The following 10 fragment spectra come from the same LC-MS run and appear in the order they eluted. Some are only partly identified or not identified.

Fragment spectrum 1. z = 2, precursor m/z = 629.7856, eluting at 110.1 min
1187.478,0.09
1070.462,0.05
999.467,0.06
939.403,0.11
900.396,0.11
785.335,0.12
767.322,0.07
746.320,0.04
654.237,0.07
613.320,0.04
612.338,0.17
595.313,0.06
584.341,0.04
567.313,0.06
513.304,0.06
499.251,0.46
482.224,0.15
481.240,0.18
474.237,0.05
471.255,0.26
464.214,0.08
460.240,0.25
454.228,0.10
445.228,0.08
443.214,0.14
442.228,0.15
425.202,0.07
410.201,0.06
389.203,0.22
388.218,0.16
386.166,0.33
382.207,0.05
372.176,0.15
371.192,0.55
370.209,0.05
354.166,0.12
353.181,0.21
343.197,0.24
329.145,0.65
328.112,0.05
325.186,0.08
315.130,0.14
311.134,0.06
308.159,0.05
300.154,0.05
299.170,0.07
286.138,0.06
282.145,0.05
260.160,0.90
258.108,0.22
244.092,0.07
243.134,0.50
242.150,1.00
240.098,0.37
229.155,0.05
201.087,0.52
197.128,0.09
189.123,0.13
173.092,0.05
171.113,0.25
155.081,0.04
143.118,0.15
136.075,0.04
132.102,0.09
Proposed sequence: ETNPDDLPGMVA
P(correct): 70%
Fragment annotation: 171.113 is y2-H2O+, 189.123 is y2+, 328.112 is b3-NH3+, 474.237 is y5+, 654.237 is b6-H2O+, 767.322 is b7-H2O+, 785.335 is b7+, 939.403 is b9+

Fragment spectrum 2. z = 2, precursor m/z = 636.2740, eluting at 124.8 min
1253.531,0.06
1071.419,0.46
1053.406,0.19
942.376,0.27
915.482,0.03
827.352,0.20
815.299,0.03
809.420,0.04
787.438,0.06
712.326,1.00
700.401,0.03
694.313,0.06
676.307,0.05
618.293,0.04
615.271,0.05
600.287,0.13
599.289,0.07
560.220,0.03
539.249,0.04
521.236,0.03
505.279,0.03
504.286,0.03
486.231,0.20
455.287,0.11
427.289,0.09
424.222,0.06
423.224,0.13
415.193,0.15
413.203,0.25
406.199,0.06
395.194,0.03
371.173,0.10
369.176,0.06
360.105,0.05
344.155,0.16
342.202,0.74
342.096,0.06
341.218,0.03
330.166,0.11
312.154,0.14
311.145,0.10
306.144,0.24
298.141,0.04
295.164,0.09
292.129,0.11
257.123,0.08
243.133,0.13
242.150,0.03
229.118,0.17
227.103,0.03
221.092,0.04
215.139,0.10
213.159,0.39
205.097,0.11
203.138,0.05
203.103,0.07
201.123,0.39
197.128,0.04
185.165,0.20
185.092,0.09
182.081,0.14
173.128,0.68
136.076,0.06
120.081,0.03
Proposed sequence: SLEDDPEAASTH
P(correct): 99%
Calculated monoisotopic mass: 1270.5313 Da
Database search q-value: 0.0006
Fragment annotation: 173.128 is a2+, 201.123 is b2+, 215.139 is int. LE-CO, 227.103 is int. PE, 243.133 is int. LE, 257.123 is y2+, 298.141 is int. PEA, 312.154 is b3-H2O+, 330.166 is b3+, 344.155 is y3+, 360.105 is int. EDD, 369.176 is int. PEAA, 415.193 is y4+, 486.231 is y5+, 560.220 is b5+, 615.271 is y6+, 694.313 is y7-H2O+, 712.326 is y7+, 827.352 is y8+, 942.376 is y9+, 1053.406 is y10-H2O+, 1071.419 is y10+

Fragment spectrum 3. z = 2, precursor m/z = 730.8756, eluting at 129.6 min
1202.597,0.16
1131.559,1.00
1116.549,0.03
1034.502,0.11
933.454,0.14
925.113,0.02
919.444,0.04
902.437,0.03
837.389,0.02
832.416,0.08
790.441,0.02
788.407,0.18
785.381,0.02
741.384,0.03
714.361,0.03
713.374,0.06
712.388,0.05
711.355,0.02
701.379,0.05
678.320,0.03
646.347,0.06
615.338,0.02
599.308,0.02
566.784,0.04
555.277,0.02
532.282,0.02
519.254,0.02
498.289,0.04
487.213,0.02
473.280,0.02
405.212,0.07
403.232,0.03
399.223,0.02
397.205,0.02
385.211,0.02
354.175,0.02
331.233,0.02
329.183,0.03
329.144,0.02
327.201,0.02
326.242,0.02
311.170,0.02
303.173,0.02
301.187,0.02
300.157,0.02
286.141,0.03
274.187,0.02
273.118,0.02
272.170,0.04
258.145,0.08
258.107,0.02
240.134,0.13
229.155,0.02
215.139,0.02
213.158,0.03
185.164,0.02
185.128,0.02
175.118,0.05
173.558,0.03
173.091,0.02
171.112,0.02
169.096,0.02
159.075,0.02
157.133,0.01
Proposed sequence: ASVAPTTTAQEIDR via the M+1 peak
P(correct): 99%
Calculated monoisotopic mass: 1458.7314 Da
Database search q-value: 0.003
Fragment annotation: 159.075 is b2+, 169.096 is int. AP, 171.112 is int. VA, 173.091 is int. TA, 175.118 is y1+, 240.134 is b3-H2O+, 258.107 is int. QE, 258.145 is b3+, 273.118 is y2-NH3+, 300.157 is int. PTT, 301.187 is a4+, 311.170 is b4-H2O+, 329.144 is int. AQE, 329.183 is b4+, 403.232 is y3+, 532.282 is y4+, 711.355 is b8-H2O+, 832.416 is y7+, 933.454 is y8+, 1034.502 is y9+, 1131.559 is y10+, 1202.597 is y11+

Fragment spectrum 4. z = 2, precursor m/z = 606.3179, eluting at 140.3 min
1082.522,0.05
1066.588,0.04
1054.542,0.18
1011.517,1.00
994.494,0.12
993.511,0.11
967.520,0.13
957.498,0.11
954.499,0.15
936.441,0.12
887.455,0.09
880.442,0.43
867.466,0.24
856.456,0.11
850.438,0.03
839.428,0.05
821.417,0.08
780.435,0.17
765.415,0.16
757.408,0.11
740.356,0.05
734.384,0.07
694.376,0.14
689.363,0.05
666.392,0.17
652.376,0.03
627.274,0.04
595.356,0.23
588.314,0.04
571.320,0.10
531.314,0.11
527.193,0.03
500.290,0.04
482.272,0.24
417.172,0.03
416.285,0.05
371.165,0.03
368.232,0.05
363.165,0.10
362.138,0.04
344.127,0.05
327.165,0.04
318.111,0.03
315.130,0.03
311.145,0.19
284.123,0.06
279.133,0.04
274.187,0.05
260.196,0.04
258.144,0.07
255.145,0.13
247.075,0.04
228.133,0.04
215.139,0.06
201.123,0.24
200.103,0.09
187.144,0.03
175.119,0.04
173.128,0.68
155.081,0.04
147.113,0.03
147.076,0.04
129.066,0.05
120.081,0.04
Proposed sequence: SLGSSNAINIVH
P(correct): 90%
Calculated monoisotopic mass: 1210.6306 Da
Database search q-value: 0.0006
Protein's organism: Schaalia odontolytica
Fragment annotation: 173.128 is a2+, 201.123 is b2+, 228.133 is int. IN, 255.145 is y2+, 258.144 is b3+, 327.165 is b4-H2O+, 368.232 is y3+, 482.272 is y4+, 595.356 is y5+, 666.392 is y6+, 780.435 is y7+, 850.438 is y8-NH3+, 867.466 is y8+, 954.499 is y9+, 957.498 is b10+, 993.511 is y10-H2O+, 994.494 is y10-NH3+, 1011.517 is y10+

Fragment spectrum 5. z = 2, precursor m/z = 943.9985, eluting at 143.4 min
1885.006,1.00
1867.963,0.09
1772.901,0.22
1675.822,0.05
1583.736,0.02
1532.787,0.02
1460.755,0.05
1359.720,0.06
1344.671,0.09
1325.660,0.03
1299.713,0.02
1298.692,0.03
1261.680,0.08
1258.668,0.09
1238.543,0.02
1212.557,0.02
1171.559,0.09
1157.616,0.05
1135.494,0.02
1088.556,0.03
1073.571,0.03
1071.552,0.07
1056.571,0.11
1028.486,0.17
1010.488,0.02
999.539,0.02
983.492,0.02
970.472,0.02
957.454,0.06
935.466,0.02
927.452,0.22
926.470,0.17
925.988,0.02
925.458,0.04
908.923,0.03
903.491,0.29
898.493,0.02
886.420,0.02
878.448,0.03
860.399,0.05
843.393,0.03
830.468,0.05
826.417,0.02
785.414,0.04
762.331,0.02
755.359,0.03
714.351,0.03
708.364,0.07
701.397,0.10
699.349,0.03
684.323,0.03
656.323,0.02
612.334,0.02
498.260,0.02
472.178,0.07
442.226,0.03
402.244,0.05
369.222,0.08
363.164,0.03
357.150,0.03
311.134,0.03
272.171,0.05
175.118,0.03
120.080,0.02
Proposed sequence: LPGSATTTTGTITSVEPPR via the M+1 peak
P(correct): 99%
Calculated monoisotopic mass: 1884.9793 Da
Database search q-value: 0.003
Fragment annotation: 175.118 is y1+, 272.171 is y2+, 369.222 is y3+, 498.260 is y4+, 785.414 is y7+, 878.448 is y18-NH3++, 898.493 is y8+, 970.472 is b11-H2O+, 999.539 is y9+, 1056.571 is y10+, 1157.616 is y11+, 1258.668 is y12+, 1359.720 is y13+, 1460.755 is y14+, 1675.822 is y17+, 1772.901 is y18+

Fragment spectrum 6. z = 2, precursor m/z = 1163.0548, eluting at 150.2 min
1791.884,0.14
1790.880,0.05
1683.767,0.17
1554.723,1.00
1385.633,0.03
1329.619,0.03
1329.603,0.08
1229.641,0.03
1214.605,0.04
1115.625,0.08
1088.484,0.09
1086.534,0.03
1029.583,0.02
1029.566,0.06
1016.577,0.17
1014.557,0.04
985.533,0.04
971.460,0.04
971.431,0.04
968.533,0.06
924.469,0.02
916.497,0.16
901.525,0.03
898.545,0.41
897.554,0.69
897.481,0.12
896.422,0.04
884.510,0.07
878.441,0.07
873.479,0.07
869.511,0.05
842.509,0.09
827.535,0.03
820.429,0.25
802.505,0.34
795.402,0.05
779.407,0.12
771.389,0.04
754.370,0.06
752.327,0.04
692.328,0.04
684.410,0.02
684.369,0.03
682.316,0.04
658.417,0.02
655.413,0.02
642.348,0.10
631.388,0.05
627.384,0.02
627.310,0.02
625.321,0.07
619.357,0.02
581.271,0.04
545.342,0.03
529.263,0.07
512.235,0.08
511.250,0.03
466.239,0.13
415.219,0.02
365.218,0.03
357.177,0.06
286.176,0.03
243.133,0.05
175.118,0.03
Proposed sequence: TALENIEPGAGGEYQLTDGYAR
P(correct): 99%
Calculated monoisotopic mass: 2324.0921 Da
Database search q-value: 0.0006
Fragment annotation: 175.118 is y1+, 286.176 is b3+, 357.177 is int. LEN, 415.219 is b4+, 466.239 is y4+, 511.250 is b5-H2O+, 512.235 is b5-NH3+, 529.263 is b5+, 581.271 is y5+, 625.321 is b6-NH3+, 642.348 is b6+, 682.316 is y6+, 754.370 is b7-NH3+, 771.389 is b7+, 795.402 is y7+, 1086.534 is y9+, 1329.603 is y12+, 1385.633 is b14-NH3+, 1554.723 is y15+, 1683.767 is y16+

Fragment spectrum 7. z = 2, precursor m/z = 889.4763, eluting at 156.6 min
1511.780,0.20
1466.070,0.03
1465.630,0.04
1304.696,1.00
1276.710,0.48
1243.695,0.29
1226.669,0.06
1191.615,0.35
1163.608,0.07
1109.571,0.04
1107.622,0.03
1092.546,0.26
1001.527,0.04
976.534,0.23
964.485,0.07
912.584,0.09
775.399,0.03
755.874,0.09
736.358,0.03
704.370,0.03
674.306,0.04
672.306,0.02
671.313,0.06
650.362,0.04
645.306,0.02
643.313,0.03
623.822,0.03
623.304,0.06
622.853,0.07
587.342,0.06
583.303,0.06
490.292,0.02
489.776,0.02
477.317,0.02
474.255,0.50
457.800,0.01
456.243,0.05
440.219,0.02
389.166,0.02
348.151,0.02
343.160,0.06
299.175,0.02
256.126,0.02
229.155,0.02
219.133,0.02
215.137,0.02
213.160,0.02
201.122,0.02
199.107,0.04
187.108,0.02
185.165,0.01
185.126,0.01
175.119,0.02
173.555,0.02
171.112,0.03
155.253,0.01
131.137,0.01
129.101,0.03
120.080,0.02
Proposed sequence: LGDDNRPPVQVIPTGSL
P(correct): 90%
Calculated monoisotopic mass: 1776.9370 Da
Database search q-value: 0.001
Protein's organism: Schaalia odontolytica
Fragment annotation: 171.112 is b2+, 185.165 is int. VI-CO, 199.107 is int. PT, 201.122 is y2-H2O+, 213.160 is int. VI, 219.133 is y2+, 343.160 is int. PTGS, 456.243 is y5-H2O+, 474.255 is y5+, 587.342 is y6+, 643.313 is a6+, 671.313 is b6+, 964.485 is b9+, 1092.546 is b10+, 1191.615 is b11+, 1276.710 is a12+, 1304.696 is b12+

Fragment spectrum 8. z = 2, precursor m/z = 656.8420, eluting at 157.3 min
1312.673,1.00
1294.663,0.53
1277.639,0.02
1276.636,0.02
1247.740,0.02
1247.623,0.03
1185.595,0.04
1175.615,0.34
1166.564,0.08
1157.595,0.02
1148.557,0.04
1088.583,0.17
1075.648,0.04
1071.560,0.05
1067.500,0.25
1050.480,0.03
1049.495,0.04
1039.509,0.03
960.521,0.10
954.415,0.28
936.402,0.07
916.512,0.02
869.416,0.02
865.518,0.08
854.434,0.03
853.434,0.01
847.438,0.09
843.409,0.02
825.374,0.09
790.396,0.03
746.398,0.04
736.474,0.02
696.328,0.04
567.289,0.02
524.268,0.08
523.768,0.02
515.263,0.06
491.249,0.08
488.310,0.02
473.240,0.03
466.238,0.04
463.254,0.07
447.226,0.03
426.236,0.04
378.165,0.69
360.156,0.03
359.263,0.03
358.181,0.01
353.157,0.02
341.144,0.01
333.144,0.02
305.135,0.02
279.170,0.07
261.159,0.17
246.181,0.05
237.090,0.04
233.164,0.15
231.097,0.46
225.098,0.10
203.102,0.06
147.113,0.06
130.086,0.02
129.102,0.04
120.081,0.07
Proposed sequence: HSQLTEEELVK
P(correct): 99%
Calculated monoisotopic mass: 1311.6670 Da
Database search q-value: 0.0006
Fragment annotation: 129.102 is y1-H2O+, 130.086 is y1-NH3+, 147.113 is y1+, 225.098 is b2+, 246.181 is y2+, 353.157 is b3+, 359.263 is y3+, 466.238 is b4+, 488.310 is y4+, 567.289 is b5+, 696.328 is b6+, 746.398 is y6+, 825.374 is b7+, 847.438 is y7+, 936.402 is b8-H2O+, 954.415 is b8+, 960.521 is y8+, 1039.509 is a9+, 1049.495 is b9-H2O+, 1050.480 is b9-NH3+, 1067.500 is b9+, 1071.560 is y9-NH3+, 1088.583 is y9+, 1148.557 is b10-H2O+, 1157.595 is y10-H2O+, 1166.564 is b10+, 1175.615 is y10+, 1312.673 is precursor+

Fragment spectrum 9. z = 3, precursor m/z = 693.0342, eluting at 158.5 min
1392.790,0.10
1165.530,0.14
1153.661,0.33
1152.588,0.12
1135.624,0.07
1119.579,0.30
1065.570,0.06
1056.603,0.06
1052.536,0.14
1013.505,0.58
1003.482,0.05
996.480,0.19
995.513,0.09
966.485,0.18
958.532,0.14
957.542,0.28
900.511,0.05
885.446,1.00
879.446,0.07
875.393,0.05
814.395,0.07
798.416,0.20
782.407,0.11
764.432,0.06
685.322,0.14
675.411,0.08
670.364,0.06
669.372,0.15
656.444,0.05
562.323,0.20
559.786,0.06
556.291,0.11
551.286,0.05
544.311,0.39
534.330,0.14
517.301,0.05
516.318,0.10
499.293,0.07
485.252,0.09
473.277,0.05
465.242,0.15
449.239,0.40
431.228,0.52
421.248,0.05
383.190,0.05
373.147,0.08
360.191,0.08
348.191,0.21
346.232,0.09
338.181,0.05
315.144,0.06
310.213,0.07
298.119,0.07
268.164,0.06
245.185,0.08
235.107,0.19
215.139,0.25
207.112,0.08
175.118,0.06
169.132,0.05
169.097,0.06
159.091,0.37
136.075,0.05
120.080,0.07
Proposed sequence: SDSQPAVPAAPVGEDIALAIR
P(correct): 80%
Fragment annotation: 175.118 is y1+, 656.444 is y6+, 685.322 is b7+, 900.511 is y8+, 957.542 is y9+, 1003.482 is b11-H2O+, 1056.603 is y10+, 1153.661 is y11+, 1392.790 is y14+

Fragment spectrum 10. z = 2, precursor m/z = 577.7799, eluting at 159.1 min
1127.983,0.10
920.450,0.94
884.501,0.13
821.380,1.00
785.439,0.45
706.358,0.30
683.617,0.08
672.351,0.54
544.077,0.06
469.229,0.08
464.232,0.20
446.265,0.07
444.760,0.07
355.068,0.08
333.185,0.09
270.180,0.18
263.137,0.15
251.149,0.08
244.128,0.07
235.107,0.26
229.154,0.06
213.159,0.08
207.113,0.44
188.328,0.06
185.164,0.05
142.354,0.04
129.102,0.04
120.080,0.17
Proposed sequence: SFVDEIMTGR
P(correct): 99%
Calculated monoisotopic mass: 1153.5438 Da
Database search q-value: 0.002
Fragment annotation: 120.080 is immonium F, 207.113 is a2+, 235.107 is b2+, 333.185 is y3+, 464.232 is y4+, 706.358 is y6+, 821.380 is y7+, 920.450 is y8+

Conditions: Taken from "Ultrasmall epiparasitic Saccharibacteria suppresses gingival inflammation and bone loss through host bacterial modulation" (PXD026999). Species: Schaalia odontolytica. The sample: material: cell wall; medium: brain heart infusion (BHI) broth; time: 24 h growth; extract: mutanolysin-released cell wall proteins. Proteins were digested with trypsin. Tandem mass spectra were obtained on Orbitrap Fusion.